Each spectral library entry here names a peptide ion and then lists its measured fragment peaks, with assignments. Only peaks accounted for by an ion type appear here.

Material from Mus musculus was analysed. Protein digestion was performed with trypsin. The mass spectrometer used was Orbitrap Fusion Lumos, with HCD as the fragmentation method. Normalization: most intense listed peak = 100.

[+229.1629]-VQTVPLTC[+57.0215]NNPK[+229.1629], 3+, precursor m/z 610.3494
1172.627,2 y8
1155.600,2 y8-NH3
968.597,5 b7
962.491,6 y6
950.586,5 b7-H2O
945.465,5 y6-NH3
867.549,16 b6
861.444,7 y5
844.418,5 y5-NH3
839.555,4 a6
754.465,3 b5
701.414,10 y4
684.387,5 y4-NH3
657.413,90 b4
639.402,15 b4-H2O
629.418,22 a4
587.371,9 y3
570.345,2 y3-NH3
558.345,70 b3
540.334,17 b3-H2O
530.349,11 a3
473.328,100 y2
457.297,20 b2
429.302,2 a2
389.124,2 internal C[+57.0215]NN
376.276,23 y1
329.239,11 b1
312.192,8 internal PLT
301.244,4 a1
294.181,7 internal PLT-H2O
275.081,4 internal C[+57.0215]N
262.086,4 internal TC[+57.0215]
237.168,8 y2²⁺
230.170,20 cleaved tag
215.139,2 internal LT
211.144,7 internal PL
183.149,10 internal PL-CO
133.043,6 imm(C(cam))
Confidence in the match: 99%

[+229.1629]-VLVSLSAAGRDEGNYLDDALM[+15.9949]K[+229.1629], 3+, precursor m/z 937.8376
1320.695,5 y10-CH4SO
1242.137,3 y21²⁺
1210.136,13 y21-CH4SO²⁺
1195.626,2 y8-H2O
1149.631,3 y8-CH4SO
1145.096,4 b20²⁺
1136.069,2 y19²⁺
1104.061,10 y19-CH4SO²⁺
1088.557,11 b19²⁺
1053.039,31 b18²⁺
995.526,15 b17²⁺
986.570,3 y7-CH4SO
970.613,6 b8
931.834,2 prec-H2O³⁺
916.504,100 prec-CH4SO³⁺
899.576,4 b7
881.566,3 b7-H2O
881.470,5 b15²⁺
873.488,7 y6-CH4SO
828.539,5 b6
799.939,4 b14²⁺
758.461,12 y5-CH4SO
741.507,6 b5
723.497,3 b5-H2O
714.407,6 b12²⁺
707.432,4 y4
649.885,6 b11²⁺
643.434,19 y4-CH4SO
628.423,10 b4
610.412,3 b4-H2O
572.397,4 y3-CH4SO
541.391,14 b3
459.313,9 y2-CH4SO
442.323,16 b2
376.276,22 y1
329.239,20 b1
301.244,13 a1
230.170,40 cleaved tag
136.076,4 imm(Y)
Confidence in the match: 99%

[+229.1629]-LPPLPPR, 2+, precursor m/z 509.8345
676.414,100 y6
659.387,13 y6-NH3
650.444,27 b4
622.449,10 a4
579.362,19 y5
500.828,2 prec-H2O²⁺
482.309,2 y4
440.307,7 b2
405.250,4 internal PPLP
369.225,17 y3
352.198,28 y3-NH3
351.215,2 y3-H2O
343.254,56 b1
338.711,8 y6²⁺
315.259,42 a1
308.197,10 internal PPL
290.184,3 y5²⁺
272.172,3 y2
255.145,9 y2-NH3
230.170,83 cleaved tag
211.144,3 internal PL
195.113,3 internal PP
183.149,3 internal PL-CO
175.119,14 y1
158.092,2 y1-NH3
Confidence in the match: 99%